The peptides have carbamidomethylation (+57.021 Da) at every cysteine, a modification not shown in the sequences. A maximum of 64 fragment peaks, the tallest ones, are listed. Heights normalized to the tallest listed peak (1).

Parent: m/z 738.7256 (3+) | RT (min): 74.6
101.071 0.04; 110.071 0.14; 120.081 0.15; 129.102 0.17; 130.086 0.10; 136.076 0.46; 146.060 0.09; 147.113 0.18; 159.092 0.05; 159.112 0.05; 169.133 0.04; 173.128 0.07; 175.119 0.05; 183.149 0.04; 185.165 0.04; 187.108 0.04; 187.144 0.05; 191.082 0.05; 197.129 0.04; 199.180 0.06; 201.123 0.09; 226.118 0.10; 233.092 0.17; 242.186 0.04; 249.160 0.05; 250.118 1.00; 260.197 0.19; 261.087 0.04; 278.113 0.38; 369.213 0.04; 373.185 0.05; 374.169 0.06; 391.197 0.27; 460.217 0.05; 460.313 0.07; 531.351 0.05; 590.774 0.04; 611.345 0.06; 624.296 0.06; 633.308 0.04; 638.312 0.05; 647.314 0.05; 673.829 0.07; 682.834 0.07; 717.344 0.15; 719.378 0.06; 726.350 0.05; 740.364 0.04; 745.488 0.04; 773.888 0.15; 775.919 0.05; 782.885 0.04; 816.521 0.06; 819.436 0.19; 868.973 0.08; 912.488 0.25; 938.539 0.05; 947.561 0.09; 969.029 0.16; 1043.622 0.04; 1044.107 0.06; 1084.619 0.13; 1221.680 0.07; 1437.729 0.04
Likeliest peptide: NYLSVSLSEHHMATLASIIK
Conf.: confident, 99%
Formula: C98H160N26O30S | Theoretical neutral mass: 2213.1514 Da | Matched intensity: 70% | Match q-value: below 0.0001 | Measured neutral mass: 2213.155 Da
Fragment assignments: a2 (250.12), imm(Y) (136.08), b2 (278.11), b3 (391.20), y17 2+ (912.49), y15 2+ (819.44), y2 (260.20), y1 (147.11), y1-H2O (129.10), y18 2+ (969.03), imm(H) (110.07), y10 (1084.62), y1-NH3 (130.09), y9 (947.56), internal LS (201.12), y16 2+ (868.97), y4 (460.31), internal LS-CO (173.13), y11 (1221.68), y8 (816.52), y13 2+ (719.38), y11 2+ (611.35), b3-NH3 (374.17), y3 2+ (187.14), b3-H2O (373.19), y5 (531.35), b4-H2O (460.22), internal SV-CO (159.11), y14 2+ (775.92), b2-NH3 (261.09), internal SV (187.11), y7 (745.49), y2-H2O (242.19)

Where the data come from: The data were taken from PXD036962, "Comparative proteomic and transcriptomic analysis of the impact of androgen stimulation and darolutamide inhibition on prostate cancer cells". Species sampled: Homo sapiens. Cleavage enzyme: trypsin. Spectra were acquired by HCD fragmentation; the instrument was Q Exactive Plus.